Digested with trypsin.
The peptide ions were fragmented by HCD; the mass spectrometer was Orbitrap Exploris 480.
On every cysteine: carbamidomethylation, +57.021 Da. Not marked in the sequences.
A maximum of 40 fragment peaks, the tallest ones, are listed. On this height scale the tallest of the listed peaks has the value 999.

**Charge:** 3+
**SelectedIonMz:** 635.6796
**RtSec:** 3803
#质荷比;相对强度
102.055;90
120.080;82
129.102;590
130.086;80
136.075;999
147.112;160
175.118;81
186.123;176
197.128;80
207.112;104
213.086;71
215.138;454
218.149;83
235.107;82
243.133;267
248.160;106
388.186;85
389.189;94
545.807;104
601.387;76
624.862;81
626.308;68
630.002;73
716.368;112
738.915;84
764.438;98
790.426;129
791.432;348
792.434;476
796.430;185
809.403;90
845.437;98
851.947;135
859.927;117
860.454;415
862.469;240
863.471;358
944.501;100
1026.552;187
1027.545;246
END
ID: GKQDVEIRPMVSGFITK (good)
Mods: none; Elemental formula: C84H141N23O25S; Mass error: -1.0 ppm; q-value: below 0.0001; Precursor neutral mass: 1904.017 Da; Order taken from the database: G1-K2, V5-E6, I7-I15
Matched peaks:
immonium E	102.055
immonium F	120.080
y1-H2O	129.102
y1-NH3	130.086
y1	147.112
b2	186.123
y2	248.160
y11++	624.862
precursor-NH3+++	630.002
y13++	738.915
y14++	796.430
y15-NH3++	851.947
y15++	860.454